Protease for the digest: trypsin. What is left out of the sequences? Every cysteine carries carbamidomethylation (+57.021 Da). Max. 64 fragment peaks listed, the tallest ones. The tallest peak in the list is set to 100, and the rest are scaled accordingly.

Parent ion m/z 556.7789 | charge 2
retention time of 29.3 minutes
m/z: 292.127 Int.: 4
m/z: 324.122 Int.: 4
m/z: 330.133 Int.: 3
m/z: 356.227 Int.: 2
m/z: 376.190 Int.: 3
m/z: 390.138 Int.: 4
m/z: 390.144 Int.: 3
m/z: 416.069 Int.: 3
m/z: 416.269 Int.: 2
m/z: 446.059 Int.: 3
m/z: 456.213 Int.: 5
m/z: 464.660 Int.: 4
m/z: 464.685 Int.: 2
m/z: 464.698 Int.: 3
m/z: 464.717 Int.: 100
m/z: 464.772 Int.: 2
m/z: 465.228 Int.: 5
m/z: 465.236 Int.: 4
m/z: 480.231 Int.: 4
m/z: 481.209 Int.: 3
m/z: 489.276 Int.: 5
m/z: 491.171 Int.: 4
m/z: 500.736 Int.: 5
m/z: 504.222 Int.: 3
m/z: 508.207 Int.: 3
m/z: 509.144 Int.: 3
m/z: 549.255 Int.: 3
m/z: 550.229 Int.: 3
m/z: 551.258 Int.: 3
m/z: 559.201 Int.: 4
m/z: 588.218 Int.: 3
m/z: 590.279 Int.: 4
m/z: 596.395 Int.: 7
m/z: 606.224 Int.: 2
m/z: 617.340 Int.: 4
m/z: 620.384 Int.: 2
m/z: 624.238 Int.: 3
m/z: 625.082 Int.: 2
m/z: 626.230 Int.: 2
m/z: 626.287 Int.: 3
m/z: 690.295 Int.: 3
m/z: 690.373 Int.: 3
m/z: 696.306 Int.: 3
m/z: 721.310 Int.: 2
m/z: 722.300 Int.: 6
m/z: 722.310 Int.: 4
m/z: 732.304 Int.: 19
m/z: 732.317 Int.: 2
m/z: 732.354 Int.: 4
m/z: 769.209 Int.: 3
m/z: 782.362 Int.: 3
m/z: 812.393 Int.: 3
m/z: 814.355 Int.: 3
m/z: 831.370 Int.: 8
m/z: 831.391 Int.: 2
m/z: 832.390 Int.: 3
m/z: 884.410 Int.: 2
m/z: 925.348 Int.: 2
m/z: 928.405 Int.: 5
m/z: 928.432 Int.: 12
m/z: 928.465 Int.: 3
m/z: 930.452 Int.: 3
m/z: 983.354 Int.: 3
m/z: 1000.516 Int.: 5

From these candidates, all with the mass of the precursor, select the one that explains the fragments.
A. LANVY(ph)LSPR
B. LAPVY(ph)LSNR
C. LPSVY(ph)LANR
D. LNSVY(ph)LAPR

Chosen: B (LAPVY(ph)LSNR). Matching b and y ions: 2 for A, 6 for B, 0 for C and 0 for D.

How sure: near certain, 99%
Annotation: 376.190 -> y3; 489.276 -> y4; 732.304 -> y5; 831.370 -> y6; 928.432 -> y7; 464.717 -> y7++; 814.355 -> y6-NH3